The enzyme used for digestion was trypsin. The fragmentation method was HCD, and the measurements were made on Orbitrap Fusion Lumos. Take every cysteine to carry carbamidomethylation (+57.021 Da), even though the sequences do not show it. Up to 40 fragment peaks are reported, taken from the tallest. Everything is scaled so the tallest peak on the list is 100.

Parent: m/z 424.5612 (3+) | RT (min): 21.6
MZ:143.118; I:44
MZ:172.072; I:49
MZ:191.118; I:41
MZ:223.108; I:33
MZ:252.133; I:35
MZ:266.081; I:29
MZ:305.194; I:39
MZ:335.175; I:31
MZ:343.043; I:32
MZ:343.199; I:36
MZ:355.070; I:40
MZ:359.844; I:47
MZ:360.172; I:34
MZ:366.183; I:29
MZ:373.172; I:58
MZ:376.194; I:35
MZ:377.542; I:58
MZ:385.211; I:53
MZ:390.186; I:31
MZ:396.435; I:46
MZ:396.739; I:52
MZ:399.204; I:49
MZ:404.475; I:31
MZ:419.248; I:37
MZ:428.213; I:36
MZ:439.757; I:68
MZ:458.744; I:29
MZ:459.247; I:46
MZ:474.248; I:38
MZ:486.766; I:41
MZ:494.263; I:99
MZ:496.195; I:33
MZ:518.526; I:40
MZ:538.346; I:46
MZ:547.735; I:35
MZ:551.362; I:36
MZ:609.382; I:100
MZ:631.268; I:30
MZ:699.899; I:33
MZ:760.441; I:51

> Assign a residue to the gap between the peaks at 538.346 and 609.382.
A residue mass of 71.037, that of alanine (A), matches the observed gap of 71.036.

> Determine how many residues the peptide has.
A total of 11 residues.

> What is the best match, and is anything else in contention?
NGLAFCAILHR (prob. 0.99)

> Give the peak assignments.
172.072 (b2) | 305.194 (y5++) | 385.211 (y6++) | 458.744 (y7++) | 494.263 (y8++) | 538.346 (y4) | 609.382 (y5)